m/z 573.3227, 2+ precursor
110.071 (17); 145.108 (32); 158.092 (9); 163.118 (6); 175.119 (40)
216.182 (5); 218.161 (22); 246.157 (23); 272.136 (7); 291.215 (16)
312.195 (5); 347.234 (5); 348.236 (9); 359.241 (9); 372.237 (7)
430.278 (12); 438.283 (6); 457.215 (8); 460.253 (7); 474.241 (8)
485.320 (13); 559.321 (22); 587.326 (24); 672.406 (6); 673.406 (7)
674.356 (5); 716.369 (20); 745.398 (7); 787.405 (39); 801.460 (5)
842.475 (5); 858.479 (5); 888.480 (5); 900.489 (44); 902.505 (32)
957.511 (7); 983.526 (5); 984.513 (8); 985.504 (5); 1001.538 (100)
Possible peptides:
- (itraq4)-TLAEINANR: 0.99
PTMs: an iTRAQ 4-plex tag on the N-terminus
Precursor error: -1.2 ppm
Cleavages seen: 6 of 8
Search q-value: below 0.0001
Species: Mus musculus
Precursor neutral mass: 1144.631 Da
Matched peaks:
cleaved tag: 145.108
y1-NH3+: 158.092
y1+: 175.119
a1+: 218.161
b1+: 246.157
y2-NH3+: 272.136
b2+: 359.241
b3+: 430.278
y4-NH3+: 457.215
y4+: 474.241
b4+: 559.321
y5+: 587.326
b5+: 672.406
y6+: 716.369
y7+: 787.405
y8+: 900.489

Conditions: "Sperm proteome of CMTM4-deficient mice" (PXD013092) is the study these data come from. Derived from Mus musculus. Conditions of this sample: material: sperm; itraq mix: Cmtm4 knockout and wild type. The sample was digested using trypsin. Note that the instrument was Q Exactive.